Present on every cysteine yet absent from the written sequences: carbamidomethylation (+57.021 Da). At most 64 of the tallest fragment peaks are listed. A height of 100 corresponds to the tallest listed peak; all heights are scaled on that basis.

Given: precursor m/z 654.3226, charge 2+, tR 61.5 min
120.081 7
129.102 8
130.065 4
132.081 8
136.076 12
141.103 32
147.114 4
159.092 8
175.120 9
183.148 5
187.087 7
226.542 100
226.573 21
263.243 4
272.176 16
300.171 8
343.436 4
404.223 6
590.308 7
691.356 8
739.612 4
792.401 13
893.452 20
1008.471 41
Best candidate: LWDTTTWTQR, confident
Modified residues: none
Elemental formula: C59H86N16O18
Theoretical neutral mass: 1306.6306 Da
Share of listed intensity explained: 38%
Cleavages seen: 7 of 9
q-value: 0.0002
Protein match: Uncharacterized protein (FOMPIDRAFT_1024294, S8FLV7)
Location: 170-179
Neutral mass: 1306.631 Da
Annotated peaks:
120.081 7 ?
129.102 8 ?
130.065 4 ?
132.081 8 ?
136.076 12 ?
141.103 32 ?
147.114 4 ?
159.092 8 immonium W
175.120 9 y1
183.148 5 ?
187.087 7 ?
226.542 100 ?
226.573 21 ?
263.243 4 ?
272.176 16 a2
300.171 8 b2
343.436 4 ?
404.223 6 y3
590.308 7 y4
691.356 8 y5
739.612 4 ?
792.401 13 y6
893.452 20 y7
1008.471 41 y8

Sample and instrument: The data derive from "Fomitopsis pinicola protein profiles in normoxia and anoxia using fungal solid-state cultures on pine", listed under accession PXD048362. Origin (species): Fomitopsis pinicola. Proteolytic enzyme: trypsin. Instrument | Orbitrap Exploris 480.